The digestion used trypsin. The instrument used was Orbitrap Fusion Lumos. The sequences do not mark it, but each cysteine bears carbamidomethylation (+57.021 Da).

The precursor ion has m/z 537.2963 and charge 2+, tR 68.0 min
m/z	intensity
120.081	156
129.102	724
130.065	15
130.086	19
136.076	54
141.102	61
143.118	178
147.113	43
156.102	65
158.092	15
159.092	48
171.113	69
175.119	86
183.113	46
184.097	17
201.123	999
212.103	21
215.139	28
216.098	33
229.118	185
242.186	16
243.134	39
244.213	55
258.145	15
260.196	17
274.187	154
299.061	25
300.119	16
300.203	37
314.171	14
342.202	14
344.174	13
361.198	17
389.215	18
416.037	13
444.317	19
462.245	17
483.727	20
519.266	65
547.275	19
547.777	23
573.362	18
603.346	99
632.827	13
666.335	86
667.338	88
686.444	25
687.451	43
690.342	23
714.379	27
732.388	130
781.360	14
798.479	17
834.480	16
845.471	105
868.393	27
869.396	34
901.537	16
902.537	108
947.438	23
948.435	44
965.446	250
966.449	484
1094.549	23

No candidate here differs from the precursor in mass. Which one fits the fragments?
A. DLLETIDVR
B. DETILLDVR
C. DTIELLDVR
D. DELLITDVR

Chosen: A (DLLETIDVR).

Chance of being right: 99%
Peaks accounted for:
ion	m/z
y1-NH3	158.092
y1	175.119
a2	201.123
b2	229.118
y2	274.187
b3	342.202
y3	389.215
y5	603.346
y6-H2O	714.379
y6	732.388
y7	845.471
Likely also present: AVSQLEALLK/2 at m/z 536.33, with y1 147.113, b2 171.113, b3 258.145, y2 260.196, y4 444.317, y5 573.362, y6 686.444, y8 901.537